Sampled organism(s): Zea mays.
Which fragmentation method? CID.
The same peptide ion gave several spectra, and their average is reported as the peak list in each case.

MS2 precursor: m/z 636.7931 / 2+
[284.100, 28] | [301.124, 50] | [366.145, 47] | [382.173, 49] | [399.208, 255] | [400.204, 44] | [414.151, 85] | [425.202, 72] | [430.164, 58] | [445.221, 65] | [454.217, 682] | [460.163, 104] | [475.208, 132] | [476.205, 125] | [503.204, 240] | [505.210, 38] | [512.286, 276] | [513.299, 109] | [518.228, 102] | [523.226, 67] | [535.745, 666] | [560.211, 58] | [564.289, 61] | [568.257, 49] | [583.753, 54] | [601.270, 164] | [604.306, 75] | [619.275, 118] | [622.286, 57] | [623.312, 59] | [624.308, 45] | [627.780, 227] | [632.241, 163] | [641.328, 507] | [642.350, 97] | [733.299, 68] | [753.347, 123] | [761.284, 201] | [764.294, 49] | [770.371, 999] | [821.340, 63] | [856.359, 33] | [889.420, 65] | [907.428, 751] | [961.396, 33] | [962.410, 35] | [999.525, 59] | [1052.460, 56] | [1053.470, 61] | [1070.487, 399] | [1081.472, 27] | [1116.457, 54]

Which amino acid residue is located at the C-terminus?
Arginine [R].

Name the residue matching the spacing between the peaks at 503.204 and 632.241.
The interval measures 129.037 and matches glutamate (E), residue mass 129.043.

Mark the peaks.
[(770.37, "y6"), (907.43, "y7"), (454.22, "y7^2"), (535.75, "y8^2"), (641.33, "y5"), (1070.49, "y8"), (512.29, "y4"), (399.21, "y3"), (503.20, "b4"), (627.78, "parent-H2O^2"), (761.28, "b6"), (601.27, "y9^2"), (632.24, "b5"), (475.21, "a4"), (753.35, "y6-NH3"), (513.30, "y4 M+1"), (733.30, "a6"), (889.42, "y7-H2O"), (1053.47, "y8-NH3"), (623.31, "y5-H2O"), (430.16, "int(YHE)"), (301.12, "int(YH)"), (382.17, "y3-NH3"), (366.15, "b3"), (624.31, "y5-NH3"), (400.20, "y3 M+1"), (962.41, "b8 M+1"), (961.40, "b8"), (856.36, "b7-H2O")]

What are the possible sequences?
* AMYHEELSHR (confident, 99%)

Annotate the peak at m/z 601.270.
m/z 601.270 is identified as y9^2, representing the last 9 residues (MYHEELSHR), charge 2+.

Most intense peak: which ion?
The signal at m/z 770.371 corresponds to y6, namely the last 6 residues (EELSHR), charge 1+.